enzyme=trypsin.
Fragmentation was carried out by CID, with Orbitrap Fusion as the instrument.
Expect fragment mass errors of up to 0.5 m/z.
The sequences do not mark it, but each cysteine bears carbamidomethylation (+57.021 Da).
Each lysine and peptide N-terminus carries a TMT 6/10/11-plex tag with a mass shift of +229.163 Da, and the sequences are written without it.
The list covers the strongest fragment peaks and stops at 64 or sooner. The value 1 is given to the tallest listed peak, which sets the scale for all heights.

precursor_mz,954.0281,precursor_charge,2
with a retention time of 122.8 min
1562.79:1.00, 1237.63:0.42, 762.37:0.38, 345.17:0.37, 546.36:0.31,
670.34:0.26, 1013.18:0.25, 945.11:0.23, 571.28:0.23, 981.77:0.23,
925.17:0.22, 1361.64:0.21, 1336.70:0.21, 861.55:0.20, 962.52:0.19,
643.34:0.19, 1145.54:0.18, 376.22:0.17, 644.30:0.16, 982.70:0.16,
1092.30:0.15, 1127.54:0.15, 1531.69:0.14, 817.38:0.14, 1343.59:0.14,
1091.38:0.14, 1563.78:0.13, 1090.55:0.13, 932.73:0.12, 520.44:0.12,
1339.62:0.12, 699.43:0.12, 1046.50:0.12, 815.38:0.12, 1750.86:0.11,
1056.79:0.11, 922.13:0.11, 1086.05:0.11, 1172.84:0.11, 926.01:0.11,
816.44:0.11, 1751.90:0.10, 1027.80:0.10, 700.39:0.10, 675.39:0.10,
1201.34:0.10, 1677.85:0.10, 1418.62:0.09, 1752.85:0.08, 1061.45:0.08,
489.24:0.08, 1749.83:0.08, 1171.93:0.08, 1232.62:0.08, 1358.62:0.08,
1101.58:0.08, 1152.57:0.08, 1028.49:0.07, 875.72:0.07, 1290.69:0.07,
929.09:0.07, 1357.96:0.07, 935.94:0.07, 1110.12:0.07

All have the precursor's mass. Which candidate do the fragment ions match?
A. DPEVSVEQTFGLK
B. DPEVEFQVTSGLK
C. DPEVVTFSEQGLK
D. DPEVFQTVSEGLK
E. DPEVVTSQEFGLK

DPEVFQTVSEGLK (D).

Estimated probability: 99%
Fragment ions:
b1 345.17
y1 376.22
y2 489.24
y3 546.36
b3 571.28
b4 670.34
y4 675.39
y5 762.37
b5 817.38
y6 861.55
parent-H2O^2 945.11
y7 962.52
b7-H2O 1028.49
b7 1046.50
y8 1090.55
b8-H2O 1127.54
b8 1145.54
b9 1232.62
y9 1237.63
y10 1336.70
b10-H2O 1343.59
b10 1361.64
b11 1418.62
b12 1531.69
y12 1562.79
y12 M+1 1563.78